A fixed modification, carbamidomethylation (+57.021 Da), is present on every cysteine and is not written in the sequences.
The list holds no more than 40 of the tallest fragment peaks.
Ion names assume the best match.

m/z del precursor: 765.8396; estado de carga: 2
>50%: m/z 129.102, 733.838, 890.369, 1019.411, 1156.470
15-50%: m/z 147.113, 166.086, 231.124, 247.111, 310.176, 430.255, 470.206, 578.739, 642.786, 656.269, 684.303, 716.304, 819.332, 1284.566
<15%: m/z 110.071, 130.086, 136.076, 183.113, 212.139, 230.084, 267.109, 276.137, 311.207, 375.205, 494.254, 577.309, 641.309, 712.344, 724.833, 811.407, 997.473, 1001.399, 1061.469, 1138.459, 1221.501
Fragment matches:
  147.11 y1
  310.18 y2
  470.21 y3
  656.27 y5
  819.33 y6
  890.37 y7
  1019.41 y8
  1156.47 y9
  578.74 y9²⁺
  1284.57 y10
  642.79 y10²⁺
  716.30 y11²⁺
  247.11 b2
  375.21 b3
  641.31 b5
  712.34 b6
  1061.47 b9
  1221.50 b10
  129.10 y1-H2O
  130.09 y1-NH3
  1001.40 y8-H2O
  1138.46 y9-H2O
  684.30 y11-CH4SO²⁺
  183.11 b2-CH4SO
  311.21 b3-CH4SO
  494.25 b4-H2O
  577.31 b5-CH4SO
  811.41 b7-CH4SO
  997.47 b9-CH4SO
  733.84 parent-CH4SO²⁺
  267.11 int HE
  276.14 int M(+15.99)K
  110.07 immonium H
  136.08 immonium Y
Best hit: VM(+15.99)KHEAYGECYK
Reliability: confident, 99%
Calculated monoisotopic mass: 1529.6643 Da
Explained intensity: 89%
Source protein: Collagen alpha-2(VI) chain (COL6A2, P12110)
Position in protein: 237-248
Neutral mass: 1529.665 Da
Residues the ladder does not order: G8-E9

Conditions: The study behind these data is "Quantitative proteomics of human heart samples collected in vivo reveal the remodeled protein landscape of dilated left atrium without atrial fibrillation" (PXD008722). The sample originates from Homo sapiens. Sample conditions: material: right atrium biopsy; clinical group: mitral valve regurgitation; fraction: 1. The digest was prepared with trypsin. MS2 spectra: HCD, acquired on Q Exactive.